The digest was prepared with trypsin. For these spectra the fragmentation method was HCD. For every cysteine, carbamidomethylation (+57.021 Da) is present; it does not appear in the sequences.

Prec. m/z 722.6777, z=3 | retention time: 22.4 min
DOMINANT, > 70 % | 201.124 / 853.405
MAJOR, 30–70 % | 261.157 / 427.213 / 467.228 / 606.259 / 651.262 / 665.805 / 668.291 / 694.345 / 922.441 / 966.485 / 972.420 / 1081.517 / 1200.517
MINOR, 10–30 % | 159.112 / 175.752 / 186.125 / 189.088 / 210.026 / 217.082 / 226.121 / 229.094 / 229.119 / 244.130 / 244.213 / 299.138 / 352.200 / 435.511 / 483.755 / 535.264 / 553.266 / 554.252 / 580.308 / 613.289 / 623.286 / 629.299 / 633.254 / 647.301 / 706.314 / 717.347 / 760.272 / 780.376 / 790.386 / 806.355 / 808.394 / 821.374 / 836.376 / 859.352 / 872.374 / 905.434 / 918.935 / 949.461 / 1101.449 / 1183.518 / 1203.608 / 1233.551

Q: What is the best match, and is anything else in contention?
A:
1) DITHINNNYDIGKDEYNK (confidence 0.99)

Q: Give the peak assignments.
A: 261.157: y2 +NK; 553.266: y4 +EY; 668.291: y5 +D; 853.405: y7 +GK; 427.213: y7²⁺; 966.485: y8 +I; 483.755: y8²⁺; 1081.517: y9 +D; 918.935: y15²⁺; 229.119: b2 +DI; 467.228: b4 +TH; 580.308: b5 +I; 694.345: b6 +N; 808.394: b7 +N; 922.441: b8 +N; 1200.517: b10 +YD; 244.130: y2-NH3; 651.262: y5-NH3; 836.376: y7-NH3; 949.461: y8-NH3; 790.386: b7-H2O; 1183.518: b10-NH3; 201.124: a2; 186.125: int(GK); 229.094: int(NN); 352.200: int(ITH)

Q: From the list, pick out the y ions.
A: y2, y4, y5, y7, y8, y9 and y15.

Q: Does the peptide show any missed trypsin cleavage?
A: 1: after K13.

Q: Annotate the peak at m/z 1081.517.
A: Peak m/z 1081.517 -> y9: the last 9 residues (DIGKDEYNK), charge 1+.